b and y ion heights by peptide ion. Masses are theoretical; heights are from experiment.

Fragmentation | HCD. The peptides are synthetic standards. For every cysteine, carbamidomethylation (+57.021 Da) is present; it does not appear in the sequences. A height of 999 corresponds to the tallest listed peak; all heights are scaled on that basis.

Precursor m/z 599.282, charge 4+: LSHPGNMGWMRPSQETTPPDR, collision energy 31
175.12, 317 (y(1))
201.12, 175 (b(2))
242.63, 410 (y(4)^2)
290.15, 21 (y(2))
293.15, 32 (y(5)^2)
338.18, 305 (b(3))
369.17, 29 (b(7)^2)
387.20, 296 (y(3))
397.68, 44 (b(8)^2)
484.25, 999 (y(4))
490.72, 25 (b(9)^2)
492.26, 28 (b(5))
564.27, 49 (y(10)^2)
570.26, 34 (b(15)^3)
585.30, 302 (y(5))
606.30, 133 (b(6))
634.29, 64 (b(11)^2)
642.32, 68 (y(11)^2)
686.35, 168 (y(6))
707.84, 224 (y(12)^2)
726.34, 87 (b(13)^2)
737.34, 57 (b(7))
790.37, 175 (b(14)^2)
794.36, 137 (b(8))
800.88, 118 (y(13)^2)
829.39, 183 (y(14)^2)
854.89, 199 (b(15)^2)
905.41, 55 (b(16)^2)
980.44, 65 (b(9))
980.44, 65 (y(17)^2)

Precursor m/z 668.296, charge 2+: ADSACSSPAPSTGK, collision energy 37
147.11, 162 (y(1))
187.07, 236 (b(2))
204.13, 181 (y(2))
274.10, 220 (b(3))
305.18, 141 (y(3))
489.27, 999 (y(5))
657.36, 376 (y(7))
744.39, 154 (y(8))
831.42, 255 (y(9))
991.45, 184 (y(10))

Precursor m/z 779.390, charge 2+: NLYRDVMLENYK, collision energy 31
147.11, 525 (y(1))
228.13, 149 (b(2))
310.18, 710 (y(2))
381.20, 37 (b(6)^2)
391.20, 47 (b(3))
424.22, 479 (y(3))
446.72, 75 (b(7)^2)
503.26, 81 (b(8)^2)
547.30, 78 (b(4))
553.26, 238 (y(4))
567.78, 96 (b(9)^2)
584.29, 11 (y(9)^2)
624.81, 47 (b(10)^2)
662.33, 222 (b(5))
665.83, 69 (y(10)^2)
666.35, 188 (y(5))
706.34, 130 (b(11)^2)
722.37, 36 (y(11)^2)
761.39, 316 (b(6))
797.39, 122 (y(6))
892.43, 670 (b(7))
896.45, 77 (y(7))
1005.52, 611 (b(8))
1011.48, 70 (y(8))
1134.56, 999 (b(9))
1167.58, 31 (y(9))
1248.60, 920 (b(10))
1330.65, 67 (y(10))
1411.67, 255 (b(11))

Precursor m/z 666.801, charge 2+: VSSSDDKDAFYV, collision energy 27
118.09, 128 (y(1))
187.11, 197 (b(2))
281.15, 613 (y(2))
453.20, 35 (b(9)^2)
526.73, 51 (b(10)^2)
591.23, 26 (b(6))
608.26, 69 (b(11)^2)
742.38, 29 (y(6))
834.35, 62 (b(8))
857.40, 48 (y(7))
905.38, 222 (b(9))
972.43, 67 (y(8))
1052.45, 999 (b(10))
1059.46, 119 (y(9))
1146.49, 260 (y(10))
1215.52, 176 (b(11))
1233.53, 150 (y(11))

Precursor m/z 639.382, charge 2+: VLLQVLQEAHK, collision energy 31
147.11, 62 (y(1))
213.16, 999 (b(2))
284.17, 200 (y(2))
326.24, 167 (b(3))
355.21, 100 (y(3))
412.73, 26 (y(7)^2)
454.30, 219 (b(4))
476.76, 162 (y(8)^2)
484.25, 163 (y(4))
533.31, 487 (y(9)^2)
553.37, 100 (b(5))
589.85, 163 (y(10)^2)
612.31, 239 (y(5))
666.45, 15 (b(6))
725.39, 841 (y(6))
794.51, 12 (b(7))
824.46, 858 (y(7))
952.52, 588 (y(8))
994.59, 9 (b(9))
1065.61, 613 (y(9))
1131.65, 10 (b(10))
1178.69, 32 (y(10))

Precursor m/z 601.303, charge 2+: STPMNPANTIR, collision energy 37
175.12, 197 (y(1))
189.09, 62 (b(2))
286.14, 20 (b(3))
288.20, 70 (y(2))
336.20, 48 (y(6)^2)
389.25, 28 (y(3))
503.29, 67 (y(4))
507.26, 29 (y(9)^2)
574.33, 126 (y(5))
671.38, 999 (y(6))
785.43, 669 (y(7))
916.47, 341 (y(8))
1013.52, 308 (y(9))

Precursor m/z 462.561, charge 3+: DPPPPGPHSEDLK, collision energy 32
147.11, 194 (y(1))
213.09, 231 (b(2))
260.20, 599 (y(2))
310.14, 68 (b(3))
364.68, 10 (y(6)^2)
375.22, 27 (y(3))
413.21, 30 (y(7)^2)
441.72, 32 (y(8)^2)
490.25, 356 (y(9)^2)
504.27, 13 (y(4))
506.23, 62 (b(10)^2)
538.77, 999 (y(10)^2)
587.30, 505 (y(11)^2)
591.30, 63 (y(5))
728.36, 22 (y(6))
825.41, 38 (y(7))
882.43, 68 (y(8))
979.48, 345 (y(9))
1076.54, 79 (y(10))

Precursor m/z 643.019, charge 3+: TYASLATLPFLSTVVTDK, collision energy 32
147.11, 999 (y(1))
265.12, 460 (b(2))
363.19, 414 (y(3))
462.26, 294 (y(4))
536.27, 124 (b(5))
553.81, 606 (y(10)^2)
561.32, 256 (y(5))
662.37, 213 (y(6))
749.40, 856 (y(7))
821.44, 117 (b(8))
862.49, 624 (y(8))
1009.56, 396 (y(9))
1065.56, 117 (b(10))
1106.61, 871 (y(10))

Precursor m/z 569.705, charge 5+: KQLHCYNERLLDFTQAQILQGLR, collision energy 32
173.12, 8 (y(3)^2)
175.12, 188 (y(1))
237.15, 20 (y(4)^2)
254.16, 22 (b(4)^2)
257.16, 9 (b(2))
288.20, 40 (y(2))
293.69, 93 (y(5)^2)
334.17, 21 (b(5)^2)
345.22, 428 (y(3))
350.23, 20 (y(6)^2)
370.24, 20 (b(3))
414.26, 5 (y(7)^2)
415.70, 21 (b(6)^2)
448.23, 8 (b(10)^3)
472.72, 11 (b(7)^2)
473.28, 898 (y(4))
485.92, 18 (b(11)^3)
507.30, 40 (b(4))
524.26, 291 (b(12)^3)
537.25, 10 (b(8)^2)
573.29, 150 (b(13)^3)
586.37, 999 (y(5))
606.97, 258 (b(14)^3)
615.30, 14 (b(9)^2)
649.66, 103 (b(15)^3)
667.33, 30 (b(5))
671.84, 32 (b(10)^2)
673.34, 66 (b(16)^3)
699.45, 445 (y(6))
728.38, 90 (b(11)^2)
785.89, 435 (b(12)^2)
827.51, 84 (y(7))
859.43, 393 (b(13)^2)
898.55, 29 (y(8))
909.95, 222 (b(14)^2)
973.98, 187 (b(15)^2)
1009.50, 109 (b(16)^2)
1073.53, 72 (b(17)^2)

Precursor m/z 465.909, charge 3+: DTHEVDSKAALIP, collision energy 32
116.07, 999 (y(1))
217.08, 11 (b(2))
229.15, 11 (y(2))
354.14, 68 (b(3))
456.71, 21 (b(8)^2)
457.27, 5 (y(9)^2)
483.18, 80 (b(4))
492.23, 61 (b(9)^2)
527.74, 108 (b(10)^2)
582.25, 75 (b(5))
584.29, 53 (b(11)^2)
640.85, 3 (y(12)^2)
697.28, 69 (b(6))
784.31, 37 (b(7))
912.41, 16 (b(8))
983.44, 13 (b(9))
1054.48, 21 (b(10))
1167.56, 17 (b(11))

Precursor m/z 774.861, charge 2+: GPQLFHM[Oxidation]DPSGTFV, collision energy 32
118.09, 71 (y(1))
155.08, 121 (b(2))
265.15, 999 (y(2))
283.14, 292 (b(3))
366.20, 23 (y(3))
396.22, 125 (b(4))
471.71, 78 (b(8)^2)
520.24, 54 (b(9)^2)
543.29, 79 (b(5))
563.75, 108 (b(10)^2)
577.25, 35 (y(10)^2)
592.26, 116 (b(11)^2)
607.31, 200 (y(6))
633.79, 443 (y(11)^2)
642.79, 193 (b(12)^2)
680.35, 171 (b(6))
716.32, 45 (b(13)^2)
827.39, 127 (b(7))
942.41, 559 (b(8))
1006.43, 70 (y(9))
1039.47, 46 (b(9))
1126.50, 103 (b(10))
1153.50, 60 (y(10))
1183.52, 164 (b(11))
1266.58, 328 (y(11))
1284.57, 230 (b(12))

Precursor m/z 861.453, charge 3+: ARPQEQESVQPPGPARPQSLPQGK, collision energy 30
147.11, 93 (y(1))
204.13, 330 (y(2))
228.15, 118 (b(2))
332.19, 106 (y(3))
420.20, 87 (b(7)^2)
429.25, 733 (y(4))
453.26, 22 (b(4))
463.72, 146 (b(8)^2)
513.25, 69 (b(9)^2)
542.33, 39 (y(5))
577.28, 83 (b(10)^2)
582.30, 65 (b(5))
589.84, 28 (y(11)^2)
625.81, 48 (b(11)^2)
629.36, 43 (y(6))
666.87, 88 (y(13)^2)
710.36, 130 (b(6))
715.40, 999 (y(14)^2)
839.40, 152 (b(7))
854.47, 31 (y(8))
864.94, 56 (b(16)^2)
872.48, 24 (y(17)^2)
926.43, 207 (b(8))
1021.01, 120 (b(19)^2)
1025.50, 341 (b(9))
1077.56, 657 (b(20)^2)
1153.56, 743 (b(10))
1178.11, 42 (y(22)^2)
1190.11, 203 (b(22)^2)
1218.62, 94 (b(23)^2)
1235.69, 68 (y(12))
1332.74, 274 (y(13))
1429.79, 358 (y(14))